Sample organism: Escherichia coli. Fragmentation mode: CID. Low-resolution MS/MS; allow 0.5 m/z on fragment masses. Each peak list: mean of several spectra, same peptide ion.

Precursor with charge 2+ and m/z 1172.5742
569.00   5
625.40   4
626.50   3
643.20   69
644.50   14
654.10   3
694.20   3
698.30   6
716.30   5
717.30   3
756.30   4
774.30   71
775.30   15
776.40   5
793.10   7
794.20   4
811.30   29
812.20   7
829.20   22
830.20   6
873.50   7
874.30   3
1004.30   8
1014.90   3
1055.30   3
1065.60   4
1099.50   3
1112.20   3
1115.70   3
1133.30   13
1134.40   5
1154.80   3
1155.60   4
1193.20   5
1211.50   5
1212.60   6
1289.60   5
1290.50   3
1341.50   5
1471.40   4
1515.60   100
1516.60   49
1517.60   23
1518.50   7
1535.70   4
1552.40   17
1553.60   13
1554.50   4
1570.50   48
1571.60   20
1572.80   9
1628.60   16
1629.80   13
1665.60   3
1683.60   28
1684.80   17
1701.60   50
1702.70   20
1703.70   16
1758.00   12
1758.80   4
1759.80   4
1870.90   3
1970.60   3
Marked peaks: 643.20 is y_6; 774.30 is y_7; 873.50 is y_8; 1004.30 is y_9; 1133.30 is y_10; 1289.60 is y_12; 1515.60 is y_14; 1628.60 is y_15; 1870.90 is y_17; 1014.90 is y_19++; 1065.60 is y_20++; 716.30 is b_7; 829.20 is b_8; 1055.30 is b_10; 1112.20 is b_11; 1211.50 is b_12; 1471.40 is b_14; 1570.50 is b_15; 1701.60 is b_16; 1970.60 is b_19; 756.30 is y_7-H2O; 569.00 is b_6-H2O; 698.30 is b_7-H2O; 811.30 is b_8-H2O; 1552.40 is b_15-H2O; 1683.60 is b_16-H2O; 717.30 is b_7 M+1; 775.30 is y_7 M+1; 812.20 is b_8-H2O M+1; 830.20 is b_8 M+1; 1134.40 is y_10 M+1; 1290.50 is y_12 M+1; 1516.60 is y_14 M+1; 1553.60 is b_15-H2O M+1; 1571.60 is b_15 M+1; 1702.70 is b_16 M+1
Best match: DVTGTIELPEGVEMVMPGDNIK
How sure: 0.99
Also possible: -
Modifications: none
Formula: C100H166N24O36S2
Matched intensity: 78%
Cleavages seen: 13 of 21